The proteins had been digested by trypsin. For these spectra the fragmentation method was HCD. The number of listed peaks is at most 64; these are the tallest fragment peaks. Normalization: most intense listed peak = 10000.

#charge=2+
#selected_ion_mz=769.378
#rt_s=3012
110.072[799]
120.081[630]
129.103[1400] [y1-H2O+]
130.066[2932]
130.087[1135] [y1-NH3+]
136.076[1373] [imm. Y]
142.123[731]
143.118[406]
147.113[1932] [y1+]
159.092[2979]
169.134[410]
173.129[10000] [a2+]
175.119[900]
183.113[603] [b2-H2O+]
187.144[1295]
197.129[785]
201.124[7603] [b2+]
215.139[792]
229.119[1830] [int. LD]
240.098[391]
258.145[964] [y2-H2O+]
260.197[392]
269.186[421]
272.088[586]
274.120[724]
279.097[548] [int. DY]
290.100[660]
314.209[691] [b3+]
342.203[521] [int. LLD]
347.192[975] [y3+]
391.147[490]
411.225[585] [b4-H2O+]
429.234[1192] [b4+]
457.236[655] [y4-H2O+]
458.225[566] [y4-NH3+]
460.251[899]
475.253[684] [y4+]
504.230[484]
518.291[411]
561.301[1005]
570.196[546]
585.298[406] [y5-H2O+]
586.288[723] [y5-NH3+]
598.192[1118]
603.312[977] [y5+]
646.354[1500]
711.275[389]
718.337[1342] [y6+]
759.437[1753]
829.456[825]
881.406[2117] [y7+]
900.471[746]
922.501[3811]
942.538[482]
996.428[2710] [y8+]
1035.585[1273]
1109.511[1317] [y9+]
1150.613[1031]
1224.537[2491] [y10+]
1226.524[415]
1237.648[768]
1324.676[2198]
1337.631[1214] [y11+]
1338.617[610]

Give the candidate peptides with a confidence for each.
SLLDLDYDQQAEK
How sure: secure
Looks chimeric with: LTSSDIYIQEITR, charge 2, m/z 769.91; its peaks: y1+ (175.119) | b2+ (215.139) | b5+ (504.230) | y4+ (518.291) | y5+ (646.354) | y6+ (759.437) | y7+ (922.501) | y8+ (1035.585) | y9+ (1150.613) | y10+ (1237.648) | y11+ (1324.676)